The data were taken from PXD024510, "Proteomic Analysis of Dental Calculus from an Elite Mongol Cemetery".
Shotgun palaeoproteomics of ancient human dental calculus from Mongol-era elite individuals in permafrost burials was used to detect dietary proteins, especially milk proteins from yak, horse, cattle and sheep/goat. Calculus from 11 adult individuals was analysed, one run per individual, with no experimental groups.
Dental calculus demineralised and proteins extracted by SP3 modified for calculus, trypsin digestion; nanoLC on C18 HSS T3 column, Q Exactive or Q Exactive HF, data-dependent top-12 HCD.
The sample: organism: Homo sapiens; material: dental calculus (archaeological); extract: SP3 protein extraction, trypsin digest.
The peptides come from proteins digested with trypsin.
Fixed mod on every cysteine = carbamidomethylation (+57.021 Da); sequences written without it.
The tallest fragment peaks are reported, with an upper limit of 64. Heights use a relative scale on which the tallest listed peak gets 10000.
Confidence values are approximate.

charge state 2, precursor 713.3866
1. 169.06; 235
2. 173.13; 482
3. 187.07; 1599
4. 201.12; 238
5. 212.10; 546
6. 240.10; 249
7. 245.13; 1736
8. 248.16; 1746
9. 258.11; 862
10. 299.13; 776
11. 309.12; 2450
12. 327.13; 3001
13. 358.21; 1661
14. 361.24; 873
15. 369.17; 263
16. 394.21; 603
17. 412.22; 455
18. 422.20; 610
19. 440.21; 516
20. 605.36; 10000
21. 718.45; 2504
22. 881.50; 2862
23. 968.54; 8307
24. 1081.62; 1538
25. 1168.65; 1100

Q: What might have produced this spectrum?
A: EGASLSYLPFITK, firm, 99%

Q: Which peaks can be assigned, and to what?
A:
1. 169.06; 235 b(2)-H2O
2. 173.13; 482 internal-SL-CO
3. 187.07; 1599 b(2)
4. 201.12; 238 internal-SL
5. 212.10; 546 ?
6. 240.10; 249 b(3)-H2O
7. 245.13; 1736 internal-PF
8. 248.16; 1746 y(2)
9. 258.11; 862 b(3)
10. 299.13; 776 ?
11. 309.12; 2450 ?
12. 327.13; 3001 b(4)-H2O
13. 358.21; 1661 internal-LPF
14. 361.24; 873 y(3)
15. 369.17; 263 ?
16. 394.21; 603 ?
17. 412.22; 455 ?
18. 422.20; 610 ?
19. 440.21; 516 b(5)-H2O
20. 605.36; 10000 y(5)
21. 718.45; 2504 y(6)
22. 881.50; 2862 y(7)
23. 968.54; 8307 y(8)
24. 1081.62; 1538 y(9)
25. 1168.65; 1100 y(10)

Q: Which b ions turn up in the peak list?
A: b2 and b3.

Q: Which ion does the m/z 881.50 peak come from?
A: Ion y(7) is the peak at m/z 881.50: the last 7 residues (YLPFITK), charge 1+.

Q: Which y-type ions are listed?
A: y2, y3, y5, y6, y7, y8, y9 and y10.

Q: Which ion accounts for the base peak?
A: The ion y(5) accounts for m/z 605.36: the last 5 residues (PFITK), charge 1+.